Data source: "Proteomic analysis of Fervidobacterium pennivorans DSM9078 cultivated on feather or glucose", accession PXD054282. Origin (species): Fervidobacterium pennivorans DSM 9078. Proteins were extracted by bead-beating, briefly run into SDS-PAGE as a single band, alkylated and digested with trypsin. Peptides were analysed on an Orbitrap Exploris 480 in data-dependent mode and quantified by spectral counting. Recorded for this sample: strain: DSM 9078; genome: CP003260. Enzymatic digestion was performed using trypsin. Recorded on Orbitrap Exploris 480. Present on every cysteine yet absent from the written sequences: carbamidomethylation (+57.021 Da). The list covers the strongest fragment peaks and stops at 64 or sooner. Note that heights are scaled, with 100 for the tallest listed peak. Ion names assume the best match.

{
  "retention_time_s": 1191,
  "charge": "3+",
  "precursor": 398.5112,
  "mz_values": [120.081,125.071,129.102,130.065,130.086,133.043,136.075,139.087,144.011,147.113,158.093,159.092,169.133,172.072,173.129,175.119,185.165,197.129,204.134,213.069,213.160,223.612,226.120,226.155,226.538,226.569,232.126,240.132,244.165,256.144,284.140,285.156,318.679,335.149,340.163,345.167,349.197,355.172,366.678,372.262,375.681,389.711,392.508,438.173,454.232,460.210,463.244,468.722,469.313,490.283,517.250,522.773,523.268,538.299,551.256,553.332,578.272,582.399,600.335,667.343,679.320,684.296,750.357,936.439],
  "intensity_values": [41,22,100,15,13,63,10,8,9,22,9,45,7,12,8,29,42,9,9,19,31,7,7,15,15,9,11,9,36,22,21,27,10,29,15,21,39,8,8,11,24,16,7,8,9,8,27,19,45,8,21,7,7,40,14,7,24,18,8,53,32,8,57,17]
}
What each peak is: 175.119 [y_1], 335.149 [y_2], 463.244 [y_3], 232.126 [y_3²⁺], 578.272 [y_4], 679.320 [y_5], 340.163 [y_5²⁺], 750.357 [y_6], 375.681 [y_6²⁺], 936.439 [y_7], 468.722 [y_7²⁺], 517.250 [y_8²⁺], 345.167 [y_8³⁺], 158.093 [y_1-NH3], 223.612 [y_3-NH3²⁺], 366.678 [y_6-H2O²⁺], 460.210 [y_7-NH3²⁺], 133.043 [a_1], 392.508 [precursor-H2O³⁺], 159.092 [Imm-W]
Peptide candidates:
1) CPWATDKCR [0.99]
Modified residues: only the fixed ones | Formula: C49H76N16O15S2 | Mass error: +0.0 ppm | Matched intensity: 36% | Bond coverage: 8 of 8 | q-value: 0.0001 | Protein: Oligopeptide/dipeptide ABC transporter, ATP-binding protein (Ferpe_1459, H9UDD5) | Species: Fervidobacterium pennivorans